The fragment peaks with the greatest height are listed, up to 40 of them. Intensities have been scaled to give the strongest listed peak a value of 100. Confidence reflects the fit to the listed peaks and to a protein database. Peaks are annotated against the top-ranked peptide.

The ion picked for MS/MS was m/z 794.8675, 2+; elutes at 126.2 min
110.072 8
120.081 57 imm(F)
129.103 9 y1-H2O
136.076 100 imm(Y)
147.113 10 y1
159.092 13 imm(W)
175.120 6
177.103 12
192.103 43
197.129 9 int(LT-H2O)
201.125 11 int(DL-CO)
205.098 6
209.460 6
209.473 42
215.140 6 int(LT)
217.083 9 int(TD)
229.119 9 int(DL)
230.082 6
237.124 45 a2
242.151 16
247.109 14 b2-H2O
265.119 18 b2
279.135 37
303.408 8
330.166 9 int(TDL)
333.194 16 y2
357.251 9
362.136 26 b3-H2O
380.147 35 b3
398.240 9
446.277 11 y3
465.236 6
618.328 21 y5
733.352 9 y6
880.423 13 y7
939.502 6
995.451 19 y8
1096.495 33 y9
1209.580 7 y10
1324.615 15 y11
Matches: {"YTDLTDFDGDLWK": 0.99}
Modified residues: none
Elemental formula: C73H101N15O25
Calculated mass: 1587.7093 Da
Precursor mass error: +7.0 ppm
Cleavages seen: 10 of 12
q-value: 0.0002
From protein: Elongation factor Ts, mitochondrial (mEFTs, Q9VJC7)
Location: 130-142
Protein's organism: Drosophila melanogaster
Precursor neutral mass: 1587.720 Da
Peptide ends: one end was not made by the enzyme
Residues whose order the peaks leave open: Y1-T2, G9-D10

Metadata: The sample was obtained from Drosophila melanogaster. The protease here was trypsin. The data were collected using HCD fragmentation.